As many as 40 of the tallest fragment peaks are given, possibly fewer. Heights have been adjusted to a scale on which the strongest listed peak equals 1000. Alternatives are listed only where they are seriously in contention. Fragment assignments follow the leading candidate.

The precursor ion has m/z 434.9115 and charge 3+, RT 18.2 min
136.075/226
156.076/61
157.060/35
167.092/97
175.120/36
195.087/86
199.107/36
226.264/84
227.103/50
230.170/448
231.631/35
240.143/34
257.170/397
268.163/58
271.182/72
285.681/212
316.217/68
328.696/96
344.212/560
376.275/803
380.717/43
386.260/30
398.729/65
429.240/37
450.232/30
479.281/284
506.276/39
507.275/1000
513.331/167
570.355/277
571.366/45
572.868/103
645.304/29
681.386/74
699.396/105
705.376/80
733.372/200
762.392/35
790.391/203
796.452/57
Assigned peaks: [(136.075, "imm(Y)"), (167.092, "internal-GH-CO"), (195.087, "internal-GH"), (199.107, "internal-PE-CO"), (227.103, "internal-PE"), (230.170, "tag ion"), (257.170, "y2^2+"), (285.681, "y3^2+"), (316.217, "a1"), (344.212, "b1"), (376.275, "y1"), (398.729, "y5^2+"), (429.240, "p-NH3^3+"), (479.281, "a2"), (507.275, "b2"), (513.331, "y2"), (570.355, "y3"), (681.386, "y4-H2O"), (699.396, "y4"), (705.376, "a4"), (733.372, "b4"), (762.392, "a5"), (790.391, "b5"), (796.452, "y5")]
First choice: (tmt)-NYPEGHK(tmt), probability 99%
Mods: a TMT 6/10/11-plex tag on the N-terminus and a TMT 6/10/11-plex tag on K7
Elemental formula: C53[13C]8H93N13[15N]2O16
Monoisotopic mass: 1301.7134 Da
Intensity explained: 87%
Protein match: NADH dehydrogenase [ubiquinone] flavoprotein 2, mitochondrial (NDUFV2, P19404)
Position in protein: 69-75
Stretches of unproven order: none

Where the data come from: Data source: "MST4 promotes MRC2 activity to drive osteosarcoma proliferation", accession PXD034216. The biological source of the sample is Homo sapiens. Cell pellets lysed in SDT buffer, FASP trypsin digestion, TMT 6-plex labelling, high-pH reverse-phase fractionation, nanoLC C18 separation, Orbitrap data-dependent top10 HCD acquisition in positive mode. Sample details: strain: SaOS-2; material: osteosarcoma cells; tmt mix: MST4 overexpression and empty vector control, three replicates each. The sample was digested using trypsin. Instrument: Orbitrap Fusion (fragmentation by HCD).